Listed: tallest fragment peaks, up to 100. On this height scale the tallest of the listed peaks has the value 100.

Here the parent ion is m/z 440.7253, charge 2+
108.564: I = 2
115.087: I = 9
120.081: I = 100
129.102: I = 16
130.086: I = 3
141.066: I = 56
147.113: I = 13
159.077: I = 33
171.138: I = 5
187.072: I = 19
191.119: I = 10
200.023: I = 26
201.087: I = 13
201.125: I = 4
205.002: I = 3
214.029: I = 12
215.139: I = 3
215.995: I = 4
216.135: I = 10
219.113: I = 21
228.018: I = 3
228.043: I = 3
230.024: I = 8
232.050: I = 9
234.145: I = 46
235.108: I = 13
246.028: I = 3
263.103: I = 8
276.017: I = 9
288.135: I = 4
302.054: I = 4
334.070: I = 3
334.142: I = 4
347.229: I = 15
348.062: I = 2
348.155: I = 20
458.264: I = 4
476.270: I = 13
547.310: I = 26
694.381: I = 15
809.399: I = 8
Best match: ADFAEISK (firm)
Chemical formula: C39H61N9O14
Precursor mass error: +2.6 ppm
Bond coverage: 7 of 7
From protein: Albumin (ALB, P49822)
Precursor neutral mass: 879.436 Da
Explained peaks: 147.113 = y1+ +K | 234.145 = y2+ +S | 347.229 = y3+ +I | 476.270 = y4+ +E | 547.310 = y5+ +A | 694.381 = y6+ +F | 809.399 = y7+ +D | 187.072 = b2+ +AD | 334.142 = b3+ +F | 129.102 = y1-H2O+ | 130.086 = y1-NH3+ | 216.135 = y2-H2O+ | 458.264 = y4-H2O+ | 159.077 = a2+ | 191.119 = internal-FA-CO | 201.087 = internal-AE | 201.125 = internal-IS | 219.113 = internal-FA | 235.108 = internal-DF-CO | 263.103 = internal-DF | 348.155 = internal-FAE | 120.081 = imm(F)

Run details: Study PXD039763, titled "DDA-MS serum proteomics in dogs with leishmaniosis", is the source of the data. Biological source: Canis lupus familiaris. Conditions of this sample: material: serum; extract: SCX elution 100 mM NH4HCO3. The protein sample was treated with trypsin for digestion. The spectra were recorded on Q Exactive.